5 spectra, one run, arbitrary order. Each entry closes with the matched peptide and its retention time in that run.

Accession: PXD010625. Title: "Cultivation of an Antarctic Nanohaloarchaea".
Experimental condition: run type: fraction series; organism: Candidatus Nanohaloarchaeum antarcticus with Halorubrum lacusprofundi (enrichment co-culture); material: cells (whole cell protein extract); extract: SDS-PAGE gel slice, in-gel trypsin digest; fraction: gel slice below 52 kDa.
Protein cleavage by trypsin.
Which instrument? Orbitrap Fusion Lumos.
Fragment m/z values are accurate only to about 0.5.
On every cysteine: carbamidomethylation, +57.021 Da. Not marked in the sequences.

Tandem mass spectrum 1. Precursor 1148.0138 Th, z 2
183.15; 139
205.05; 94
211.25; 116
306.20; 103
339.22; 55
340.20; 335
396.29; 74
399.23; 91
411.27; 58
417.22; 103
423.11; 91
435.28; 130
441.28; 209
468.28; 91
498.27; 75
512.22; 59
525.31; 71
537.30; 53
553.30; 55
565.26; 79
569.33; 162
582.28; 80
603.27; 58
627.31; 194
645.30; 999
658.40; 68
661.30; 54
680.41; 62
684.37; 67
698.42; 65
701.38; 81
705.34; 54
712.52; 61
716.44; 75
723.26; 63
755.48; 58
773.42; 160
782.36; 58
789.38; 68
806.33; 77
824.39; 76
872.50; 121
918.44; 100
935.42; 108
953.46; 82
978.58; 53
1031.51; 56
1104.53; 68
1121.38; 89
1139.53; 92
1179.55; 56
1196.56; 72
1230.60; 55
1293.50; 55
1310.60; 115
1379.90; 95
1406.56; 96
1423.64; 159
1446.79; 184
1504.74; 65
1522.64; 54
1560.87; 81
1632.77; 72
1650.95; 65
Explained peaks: 205.05 [y2 +GE]; 306.20 [y3 +T]; 435.28 [y4 +E]; 645.30 [y6 +PI]; 716.44 [y7 +A]; 773.42 [y8 +G]; 872.50 [y9 +V]; 537.30 [b5]; 723.26 [b6 +W]; 824.39 [b7 +T]; 953.46 [b8 +E]; 1139.53 [b9 +W]; 1196.56 [b10 +G]; 1310.60 [b11 +N]; 1423.64 [b12 +L]; 1522.64 [b13 +V]; 1650.95 [b15 +GA]; 417.22 [y4-H2O]; 627.31 [y6-H2O]; 698.42 [y7-H2O]; 755.48 [y8-H2O]; 705.34 [b6-H2O]; 806.33 [b7-H2O]; 935.42 [b8-H2O]; 1121.38 [b9-H2O]; 1179.55 [b10-NH3]; 1293.50 [b11-NH3]; 1406.56 [b12-NH3]; 1504.74 [b13-H2O]; 1632.77 [b15-H2O]
Candidate: NYDGSWTEWGNLVGAPIETGE [0.99]
RT: 42.0 min

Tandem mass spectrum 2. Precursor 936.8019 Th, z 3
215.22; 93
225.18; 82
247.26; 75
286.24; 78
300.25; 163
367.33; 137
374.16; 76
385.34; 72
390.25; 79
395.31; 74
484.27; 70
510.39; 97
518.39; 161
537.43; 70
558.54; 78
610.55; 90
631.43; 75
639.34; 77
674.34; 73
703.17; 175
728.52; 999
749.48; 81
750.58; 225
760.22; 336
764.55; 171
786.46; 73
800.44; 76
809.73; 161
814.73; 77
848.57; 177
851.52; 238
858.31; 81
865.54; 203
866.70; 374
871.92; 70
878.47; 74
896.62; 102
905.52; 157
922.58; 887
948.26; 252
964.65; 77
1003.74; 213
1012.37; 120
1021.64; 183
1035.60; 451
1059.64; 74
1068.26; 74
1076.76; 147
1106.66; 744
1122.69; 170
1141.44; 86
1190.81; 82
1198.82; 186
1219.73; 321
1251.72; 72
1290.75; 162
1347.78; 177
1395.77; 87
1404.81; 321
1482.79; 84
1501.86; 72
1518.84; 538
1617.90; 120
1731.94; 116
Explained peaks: 390.25 [y4]; 518.39 [y6 +GA]; 631.43 [y7 +L]; 728.52 [y8 +P]; 865.54 [y9 +H]; 922.58 [y10 +G]; 1035.60 [y11 +I]; 1106.66 [y12 +A]; 1219.73 [y13 +I]; 610.55 [y13^2]; 1290.75 [y14 +A]; 1347.78 [y15 +G]; 674.34 [y15^2]; 1404.81 [y16 +G]; 703.17 [y16^2]; 1518.84 [y17 +N]; 1617.90 [y18 +V]; 809.73 [y18^2]; 1731.94 [y19 +N]; 866.70 [y19^2]; 948.26 [y20^2 +Y]; 1012.37 [y21^2 +Q]; 1076.76 [y22^2 +E]; 1141.44 [y23^2 +E]; 1198.82 [y24^2 +D]; 300.25 [b3 +ELG]; 786.46 [b7]; 286.24 [y3-NH3]; 848.57 [y9-NH3]; 905.52 [y10-NH3]; 1501.86 [y17-NH3]; 800.44 [y18-H2O^2]; 225.18 [b2-H2O]; 395.31 [b4-H2O]; 510.39 [b5-H2O]; 639.34 [b6-H2O]; 1059.64 [b9-H2O]; 878.47 [b17-H2O^2]; 215.22 [a2]; 385.34 [a4]; 760.22 [y17^2 or b14^2]
Candidate: ELGIDEEQYNVNGGAIAIGHPLGASGAR [0.99]
RT: 33.3 min

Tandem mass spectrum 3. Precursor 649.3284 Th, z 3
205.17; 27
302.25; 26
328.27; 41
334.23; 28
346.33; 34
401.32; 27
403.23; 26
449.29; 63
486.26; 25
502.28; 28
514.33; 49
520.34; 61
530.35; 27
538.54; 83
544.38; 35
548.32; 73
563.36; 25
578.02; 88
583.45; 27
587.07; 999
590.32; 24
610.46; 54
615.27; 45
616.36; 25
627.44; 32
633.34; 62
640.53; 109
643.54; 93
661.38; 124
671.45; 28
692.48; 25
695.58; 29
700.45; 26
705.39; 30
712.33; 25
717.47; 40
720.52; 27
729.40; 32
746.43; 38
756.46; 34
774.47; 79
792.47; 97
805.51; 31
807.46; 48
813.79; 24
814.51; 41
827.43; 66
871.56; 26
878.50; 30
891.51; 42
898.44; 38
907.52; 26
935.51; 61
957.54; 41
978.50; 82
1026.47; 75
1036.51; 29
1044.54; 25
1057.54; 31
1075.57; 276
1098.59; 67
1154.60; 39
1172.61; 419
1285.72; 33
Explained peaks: 346.33 [y3 +AKK]; 590.32 [y5 +ED]; 705.39 [y6 +D]; 792.47 [y7 +S]; 978.50 [y9 +SV]; 1075.57 [y10 +P]; 1172.61 [y11 +P]; 587.07 [y11^2]; 1285.72 [y12 +I]; 205.17 [b2 +FG]; 334.23 [b3 +E]; 449.29 [b4 +D]; 548.32 [b5 +V]; 661.38 [b6 +I]; 774.47 [b7 +I]; 328.27 [y3-H2O]; 1057.54 [y10-H2O]; 756.46 [b7-H2O]; 633.34 [a6]; 746.43 [a7]; 538.54 [y10^2 or y15^3]; 578.02 [b11^2 or y11-H2O^2]
Candidate: FGEDVIIPPSVSDEDAKK [0.99]
RT: 31.6 min

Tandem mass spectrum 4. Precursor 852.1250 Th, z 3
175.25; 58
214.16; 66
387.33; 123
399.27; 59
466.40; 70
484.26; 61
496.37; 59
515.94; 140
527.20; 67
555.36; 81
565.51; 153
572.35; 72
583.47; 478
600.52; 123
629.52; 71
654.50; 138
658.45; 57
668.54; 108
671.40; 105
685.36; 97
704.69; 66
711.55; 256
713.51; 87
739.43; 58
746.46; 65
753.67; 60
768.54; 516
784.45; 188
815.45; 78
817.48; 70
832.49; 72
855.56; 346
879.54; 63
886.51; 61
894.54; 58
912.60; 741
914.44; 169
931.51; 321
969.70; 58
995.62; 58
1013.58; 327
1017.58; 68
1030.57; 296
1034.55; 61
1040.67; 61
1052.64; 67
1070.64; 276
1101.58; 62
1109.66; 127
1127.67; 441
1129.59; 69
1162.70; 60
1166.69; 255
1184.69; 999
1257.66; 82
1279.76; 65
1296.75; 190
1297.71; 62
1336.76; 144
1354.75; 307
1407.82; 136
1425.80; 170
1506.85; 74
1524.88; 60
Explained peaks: 175.25 [y1 +R]; 387.33 [y3 +LV]; 583.47 [y5 +PV]; 654.50 [y6 +A]; 711.55 [y7 +G]; 768.54 [y8 +G]; 855.56 [y9 +S]; 912.60 [y10 +G]; 1013.58 [y11 +T]; 1070.64 [y12 +G]; 1127.67 [y13 +G]; 1184.69 [y14 +G]; 1354.75 [y16 +GL]; 1425.80 [y17 +A]; 713.51 [y17^2]; 1524.88 [y18 +V]; 214.16 [b2 +VN]; 671.40 [b7]; 784.45 [b8 +L]; 931.51 [b9 +F]; 1030.57 [b10 +V]; 515.94 [b10^2]; 1129.59 [b11 +V]; 1257.66 [b13 +AG]; 995.62 [y11-H2O]; 1052.64 [y12-H2O]; 1109.66 [y13-H2O]; 1166.69 [y14-H2O]; 1279.76 [y15-H2O]; 1336.76 [y16-H2O]; 1407.82 [y17-H2O]; 1506.85 [y18-H2O]; 914.44 [b9-NH3]; 572.35 [a6]; 565.51 [y5-H2O or b11^2]
Candidate: VNADAEALFVVAGLGGGTGSGGAPVLVR [0.99]
RT: 41.9 min

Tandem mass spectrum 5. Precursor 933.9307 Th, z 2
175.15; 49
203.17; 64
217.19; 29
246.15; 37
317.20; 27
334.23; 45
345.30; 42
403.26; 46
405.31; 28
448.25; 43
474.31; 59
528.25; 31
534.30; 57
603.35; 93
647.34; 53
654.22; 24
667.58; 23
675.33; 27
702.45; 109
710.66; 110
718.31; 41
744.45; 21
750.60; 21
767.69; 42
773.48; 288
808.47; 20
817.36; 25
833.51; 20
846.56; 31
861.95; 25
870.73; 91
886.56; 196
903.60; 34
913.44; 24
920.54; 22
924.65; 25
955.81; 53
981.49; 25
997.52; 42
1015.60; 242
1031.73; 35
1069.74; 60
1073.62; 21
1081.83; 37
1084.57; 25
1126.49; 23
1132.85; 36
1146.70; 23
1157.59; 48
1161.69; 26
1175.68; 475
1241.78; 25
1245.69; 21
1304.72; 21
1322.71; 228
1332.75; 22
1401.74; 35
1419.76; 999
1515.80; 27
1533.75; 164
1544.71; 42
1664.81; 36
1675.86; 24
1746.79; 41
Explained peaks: 345.30 [y3 +AVR]; 474.31 [y4 +E]; 603.35 [y5 +E]; 702.45 [y6 +V]; 773.48 [y7 +A]; 886.56 [y8 +I]; 1015.60 [y9 +E]; 1175.68 [y10 +C]; 1322.71 [y11 +F]; 1419.76 [y12 +P]; 710.66 [y12^2]; 1533.75 [y13 +N]; 203.17 [b2 +MA]; 334.23 [b3 +M]; 448.25 [b4 +N]; 981.49 [b8]; 997.52 [y9-H2O]; 1157.59 [y10-H2O]; 1304.72 [y11-H2O]; 1401.74 [y12-H2O]; 1515.80 [y13-H2O]; 317.20 [b3-NH3]; 528.25 [b5-NH3]; 675.33 [b6-NH3]; 1675.86 [b15-NH3]
Candidate: MAMNPFCEIAVEEAVR [0.99]
RT: 38.8 min